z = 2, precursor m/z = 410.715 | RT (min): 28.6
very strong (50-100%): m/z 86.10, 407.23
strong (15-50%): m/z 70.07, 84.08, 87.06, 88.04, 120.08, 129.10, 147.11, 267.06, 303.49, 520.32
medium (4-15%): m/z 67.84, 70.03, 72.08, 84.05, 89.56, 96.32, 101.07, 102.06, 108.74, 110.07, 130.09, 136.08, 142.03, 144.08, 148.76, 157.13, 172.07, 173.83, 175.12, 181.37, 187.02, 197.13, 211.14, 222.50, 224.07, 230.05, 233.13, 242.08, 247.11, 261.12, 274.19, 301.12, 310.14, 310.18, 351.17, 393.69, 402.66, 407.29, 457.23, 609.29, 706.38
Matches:
#1 NGEIPYK | almost certain, 99%
Modified residues: none
Chemical formula: C37H57N9O12
Theoretical neutral mass: 819.4127 Da
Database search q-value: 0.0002
Protein: Serine/threonine-protein phosphatase 6 catalytic subunit (PpV, Q27884)
Taxon: Drosophila melanogaster
Fragment ions: 70.07 = immonium P | 84.05 = immonium E-H2O | 84.08 = immonium K-NH3 | 86.10 = immonium L/I | 87.06 = a1 | 102.06 = immonium E | 129.10 = y1-H2O | 130.09 = y1-NH3 | 136.08 = immonium Y | 144.08 = a2 | 147.11 = y1 | 172.07 = b2 | 211.14 = IP internal | 233.13 = PY-CO internal | 261.12 = PY internal | 301.12 = b3 | 310.18 = y2 | 407.23 = y3 | 520.32 = y4 | 706.38 = y6

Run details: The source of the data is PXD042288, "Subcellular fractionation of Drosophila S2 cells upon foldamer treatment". The material is from Drosophila melanogaster. Recorded for this sample: material: cultured cells; medium: Schneider's Drosophila medium; time: 48 h. enzyme=trypsin. Run on Q Exactive HF, fragmented with HCD.